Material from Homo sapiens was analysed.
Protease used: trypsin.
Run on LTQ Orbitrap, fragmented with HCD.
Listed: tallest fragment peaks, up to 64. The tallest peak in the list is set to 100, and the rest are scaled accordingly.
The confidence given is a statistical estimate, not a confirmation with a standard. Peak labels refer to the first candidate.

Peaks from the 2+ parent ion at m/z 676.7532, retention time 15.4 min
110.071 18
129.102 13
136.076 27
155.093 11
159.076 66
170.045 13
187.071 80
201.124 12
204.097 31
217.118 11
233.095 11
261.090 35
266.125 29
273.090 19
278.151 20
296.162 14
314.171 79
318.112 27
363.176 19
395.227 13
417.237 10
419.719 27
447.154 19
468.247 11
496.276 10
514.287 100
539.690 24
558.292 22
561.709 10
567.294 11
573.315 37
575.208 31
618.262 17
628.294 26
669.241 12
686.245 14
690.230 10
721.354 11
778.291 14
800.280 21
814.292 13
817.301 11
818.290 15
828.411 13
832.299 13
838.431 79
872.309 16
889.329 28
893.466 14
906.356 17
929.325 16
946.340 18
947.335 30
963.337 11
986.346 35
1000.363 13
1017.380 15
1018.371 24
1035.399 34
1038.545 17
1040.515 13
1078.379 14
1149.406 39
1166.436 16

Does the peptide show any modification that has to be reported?
Yes. To be listed: carbamidomethylation on C6.

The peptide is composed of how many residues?
A total of 11 residues.

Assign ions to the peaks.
[(204.097, "y(2)+"), (618.262, "y(5)+"), (778.291, "y(6)+"), (906.356, "y(7)+"), (1035.399, "y(8)+"), (1166.436, "y(9)+"), (187.071, "b(2)+"), (318.112, "b(3)+"), (447.154, "b(4)+"), (575.208, "b(5)+"), (872.309, "b(7)+"), (986.346, "b(8)+"), (1149.406, "b(9)+"), (889.329, "y(7)-NH3+"), (1017.380, "y(8)-H2O+"), (1018.371, "y(8)-NH3+"), (159.076, "a(2)+"), (110.071, "Imm-H"), (136.076, "Imm-Y")]

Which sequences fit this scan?
DAMEQC(+57.02)HNYNA - 0.99

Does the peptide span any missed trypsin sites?
None were missed.

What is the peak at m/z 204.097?
Peak at m/z 204.097, assigned y(2)+: the last 2 residues (NA), charge 1+.

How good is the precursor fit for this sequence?
The mass error is -0.2 ppm, as the calculated m/z is 676.7533.